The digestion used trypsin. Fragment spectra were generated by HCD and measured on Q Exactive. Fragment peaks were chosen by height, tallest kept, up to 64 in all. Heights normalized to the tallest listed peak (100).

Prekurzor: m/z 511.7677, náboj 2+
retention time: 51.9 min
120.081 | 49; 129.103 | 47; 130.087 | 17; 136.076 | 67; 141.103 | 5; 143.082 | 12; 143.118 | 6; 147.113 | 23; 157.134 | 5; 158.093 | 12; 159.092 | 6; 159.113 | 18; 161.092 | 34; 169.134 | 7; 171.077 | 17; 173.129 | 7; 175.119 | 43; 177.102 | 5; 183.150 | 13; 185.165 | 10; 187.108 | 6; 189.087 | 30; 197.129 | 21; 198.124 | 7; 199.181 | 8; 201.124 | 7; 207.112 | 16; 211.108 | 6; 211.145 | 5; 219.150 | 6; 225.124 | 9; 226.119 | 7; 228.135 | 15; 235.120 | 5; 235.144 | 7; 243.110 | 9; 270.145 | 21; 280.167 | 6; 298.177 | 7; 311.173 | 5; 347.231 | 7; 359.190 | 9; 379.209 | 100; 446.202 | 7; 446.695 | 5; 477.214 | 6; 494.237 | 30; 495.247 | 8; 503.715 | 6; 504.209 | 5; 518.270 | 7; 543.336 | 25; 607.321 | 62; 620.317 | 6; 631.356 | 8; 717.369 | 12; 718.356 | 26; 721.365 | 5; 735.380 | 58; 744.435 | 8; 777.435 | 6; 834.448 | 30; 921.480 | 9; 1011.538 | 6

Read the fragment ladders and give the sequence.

The neutral mass of the precursor (m/z 511.7677, 2+) is 1021.521 Da.

y ladder (C-terminus first), start = water + proton (19.018):
y1 175.119: +156.101 = R
y3 379.209: +204.090 = possibly F + G (order not shown)
y4 494.237: +115.028 = D
y5 607.321: +113.084 = L/I
y6 735.380: +128.059 = Q
y7 834.448: +99.068 = V
y8 921.480: +87.032 = S
Going from the last y ion to the whole peptide (MH+): 101.05 = T

Putting the steps together: TSVQLD[204.090 Da]R. This is not a full sequence. Read L as L or I.

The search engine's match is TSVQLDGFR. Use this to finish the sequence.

Gap 204.090 -> GF (204.090)
Calculated mass 1021.519 Da; observed 1021.521 Da.

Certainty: 0.99
Labelled peaks: 175.119 [y1] | 379.209 [y3] | 494.237 [y4] | 607.321 [y5] | 735.380 [y6] | 834.448 [y7] | 921.480 [y8] | 189.087 [b2] | 158.093 [y1-NH3] | 477.214 [y4-NH3] | 717.369 [y6-H2O] | 718.356 [y6-NH3] | 359.190 [y6-H2O^2+] | 171.077 [b2-H2O] | 270.145 [b3-H2O] | 161.092 [a2] | 159.113 [internal SV-CO] | 187.108 [internal SV] | 228.135 [internal VQ] | 120.081 [imm. F]